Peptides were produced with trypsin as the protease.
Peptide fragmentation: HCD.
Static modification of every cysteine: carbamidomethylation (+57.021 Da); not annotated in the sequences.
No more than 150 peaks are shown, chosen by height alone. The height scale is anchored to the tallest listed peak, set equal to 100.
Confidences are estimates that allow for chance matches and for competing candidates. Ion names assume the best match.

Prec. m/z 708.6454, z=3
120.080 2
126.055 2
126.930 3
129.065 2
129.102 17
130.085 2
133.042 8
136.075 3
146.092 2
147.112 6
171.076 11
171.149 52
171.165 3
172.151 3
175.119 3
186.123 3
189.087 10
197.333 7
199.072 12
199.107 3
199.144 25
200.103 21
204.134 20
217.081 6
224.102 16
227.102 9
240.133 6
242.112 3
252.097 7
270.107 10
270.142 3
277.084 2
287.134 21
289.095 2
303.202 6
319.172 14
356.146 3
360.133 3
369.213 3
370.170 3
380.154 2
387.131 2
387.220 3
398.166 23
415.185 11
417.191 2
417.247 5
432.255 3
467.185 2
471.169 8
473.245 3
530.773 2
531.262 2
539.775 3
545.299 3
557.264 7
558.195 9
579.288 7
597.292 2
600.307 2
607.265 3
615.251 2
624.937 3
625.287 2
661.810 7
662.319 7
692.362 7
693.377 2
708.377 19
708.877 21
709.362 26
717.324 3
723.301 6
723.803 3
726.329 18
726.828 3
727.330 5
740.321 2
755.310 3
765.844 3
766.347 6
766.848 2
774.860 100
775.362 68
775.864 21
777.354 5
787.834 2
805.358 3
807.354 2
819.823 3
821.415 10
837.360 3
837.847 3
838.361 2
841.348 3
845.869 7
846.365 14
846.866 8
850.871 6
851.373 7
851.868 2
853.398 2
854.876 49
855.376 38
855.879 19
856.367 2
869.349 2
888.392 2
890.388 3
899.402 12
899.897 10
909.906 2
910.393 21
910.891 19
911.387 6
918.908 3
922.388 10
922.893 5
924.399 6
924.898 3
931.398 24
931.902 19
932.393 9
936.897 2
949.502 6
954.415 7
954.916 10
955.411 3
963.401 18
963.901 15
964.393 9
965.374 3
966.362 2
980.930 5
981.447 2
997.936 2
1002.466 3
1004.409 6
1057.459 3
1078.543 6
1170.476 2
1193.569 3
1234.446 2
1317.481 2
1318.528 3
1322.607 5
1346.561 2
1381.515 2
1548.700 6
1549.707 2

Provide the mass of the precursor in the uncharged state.
Using (m/z − 1.00728) × 3, the mass is 2122.914 Da.

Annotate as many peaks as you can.
147.112,y1 +K
204.134,y2 +G
303.202,y3 +V
417.247,y4 +N
545.299,y5 +Q
692.362,y6 +F
821.415,y7 +E
949.502,y8 +K
1078.543,y9 +E
539.775,y9(2+)
1193.569,y10 +D
597.292,y10(2+)
1322.607,y11 +E
661.810,y11(2+)
726.329,y12(2+) +E
1548.700,y13 +P
774.860,y13(2+)
854.876,y14(2+) +C
918.908,y15(2+) +Q
954.415,y16(2+) +A
997.936,y17(2+) +S
217.081,b2 +ES
129.102,y1-18
130.085,y1-17
186.123,y2-18
530.773,y9-18(2+)
531.262,y9-17(2+)
717.324,y12-18(2+)
765.844,y13-18(2+)
766.347,y13-17(2+)
845.869,y14-18(2+)
846.365,y14-17(2+)
909.906,y15-18(2+)
910.393,y15-17(2+)
199.072,b2-18
270.107,b3-18
398.166,b4-18
558.195,b5-18
189.087,a2
199.107,internal-PE-28
200.103,internal-AQ
227.102,internal-PE
287.134,internal-SAQ
289.095,internal-QC
360.133,internal-AQC
387.131,internal-CPE
471.169,internal-PEED
120.080,imm F
133.042,imm C(cam)
726.828,y12(2+) iso1
727.330,y12(2+) iso2
766.848,y13-17(2+) iso1
775.362,y13(2+) iso1
775.864,y13(2+) iso2
846.866,y14-17(2+) iso1
855.376,y14(2+) iso1
855.879,y14(2+) iso2
910.891,y15-17(2+) iso1
911.387,y15-17(2+) iso2
954.916,y16(2+) iso1
955.411,y16(2+) iso2
1549.707,y13 iso1

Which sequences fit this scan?
ESAQCPEEDEKEFQNVGK (secure, 99%)

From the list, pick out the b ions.
b2.

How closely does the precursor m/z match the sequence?
The calculated m/z equals 708.6444; accordingly, the error equals +1.4 ppm.